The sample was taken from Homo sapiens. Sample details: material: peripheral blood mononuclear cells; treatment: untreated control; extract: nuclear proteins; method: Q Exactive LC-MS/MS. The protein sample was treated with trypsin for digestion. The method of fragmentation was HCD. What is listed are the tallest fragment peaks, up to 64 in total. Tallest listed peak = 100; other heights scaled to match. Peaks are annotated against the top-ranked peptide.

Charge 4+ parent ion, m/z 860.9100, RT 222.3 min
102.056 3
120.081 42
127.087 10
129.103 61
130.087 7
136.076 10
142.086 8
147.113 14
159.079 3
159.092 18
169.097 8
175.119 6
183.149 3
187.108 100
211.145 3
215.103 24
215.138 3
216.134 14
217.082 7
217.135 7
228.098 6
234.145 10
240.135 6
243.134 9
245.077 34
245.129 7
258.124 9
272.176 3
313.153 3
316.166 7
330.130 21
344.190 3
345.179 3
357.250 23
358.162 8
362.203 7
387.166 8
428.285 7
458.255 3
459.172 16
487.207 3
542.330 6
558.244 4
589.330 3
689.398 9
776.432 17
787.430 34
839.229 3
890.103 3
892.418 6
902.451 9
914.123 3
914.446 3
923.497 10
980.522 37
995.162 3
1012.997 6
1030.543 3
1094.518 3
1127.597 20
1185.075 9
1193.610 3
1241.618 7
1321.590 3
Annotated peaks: a2 at 187.11, y1-18 at 129.10, internal DE at 245.08, y7 at 787.43, b2 at 215.10, b3 at 330.13, imm(W) at 159.09, b4 at 459.17, y1 at 147.11, y2-18 at 216.13, imm(Y) at 136.08, y2 at 234.15, y8 at 902.45, y21^2 at 1185.08, internal EI at 243.13, internal AW at 258.12, internal DEI at 358.16, internal EAW at 387.17, internal SE at 217.08, y1-17 at 130.09, y3 at 362.20, y22^2 at 1241.62, y16^2 at 892.42, y18^2 at 1013.00, imm(E) at 102.06, internal PTN at 313.15, y9 at 1030.54, internal EI-28 at 215.14, y5 at 589.33, y23^3 at 890.10, y3-17 at 345.18, y10 at 1193.61, y9^3 at 344.19
Assignment: DVDEIEAWISEKLQTASDESYKDPTNIQSK via the M+1 peak
Estimated confidence: 90%
Modifications: none | Intensity explained: 63% | Protein's organism: Homo sapiens | Neutral mass: 3439.611 Da (M+1 peak) | Order not fixed by the main ion series: D1-V2, I5-A7, S10-K12, L13-Q14, T15-S20, P24-T25, N26-I27